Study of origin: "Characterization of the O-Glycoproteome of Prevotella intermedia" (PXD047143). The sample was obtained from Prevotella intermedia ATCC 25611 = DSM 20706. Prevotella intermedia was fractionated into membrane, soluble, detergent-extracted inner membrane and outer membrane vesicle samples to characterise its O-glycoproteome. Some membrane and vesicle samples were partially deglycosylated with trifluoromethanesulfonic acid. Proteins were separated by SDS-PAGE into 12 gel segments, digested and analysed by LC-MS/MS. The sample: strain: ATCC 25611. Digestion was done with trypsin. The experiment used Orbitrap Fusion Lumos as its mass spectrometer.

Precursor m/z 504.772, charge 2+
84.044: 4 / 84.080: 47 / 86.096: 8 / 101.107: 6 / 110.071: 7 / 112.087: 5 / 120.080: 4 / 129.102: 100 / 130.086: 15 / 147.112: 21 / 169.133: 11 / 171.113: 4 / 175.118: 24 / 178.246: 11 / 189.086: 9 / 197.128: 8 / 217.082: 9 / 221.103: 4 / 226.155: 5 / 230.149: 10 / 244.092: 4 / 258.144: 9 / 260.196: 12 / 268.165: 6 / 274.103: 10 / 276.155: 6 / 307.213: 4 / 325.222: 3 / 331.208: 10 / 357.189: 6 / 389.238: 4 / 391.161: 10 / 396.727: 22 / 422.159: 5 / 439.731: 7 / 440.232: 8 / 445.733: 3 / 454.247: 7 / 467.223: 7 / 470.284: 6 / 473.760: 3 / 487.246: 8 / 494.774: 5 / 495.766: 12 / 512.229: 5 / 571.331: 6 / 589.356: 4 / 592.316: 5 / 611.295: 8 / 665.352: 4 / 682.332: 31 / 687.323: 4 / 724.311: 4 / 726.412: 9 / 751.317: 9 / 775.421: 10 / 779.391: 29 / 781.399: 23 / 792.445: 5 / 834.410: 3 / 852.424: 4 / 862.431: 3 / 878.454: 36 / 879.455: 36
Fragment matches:
y1-H2O+ 129.10
K-NH3 immonium 84.08
y6+ 779.39
y1+ 147.11
y1-NH3+ 130.09
precursor-H2O++ 495.77
b2+ 230.15
y2-H2O+ 258.14
L/I immonium 86.10
y7++ 454.25
K immonium 101.11
y2+ 276.16
E-H2O immonium 84.04
F immonium 120.08
y5+ 665.35
y3+ 389.24
y7-NH3++ 445.73
b7+ 862.43
Candidate peptides:
1. TKNEFIEK	99%
Chemical formula: C45H73N11O15
Monoisotopic mass: 1007.5288 Da
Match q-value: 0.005
Peptide ends: one end was not made by the enzyme
Order not shown by the fragments: E4-F5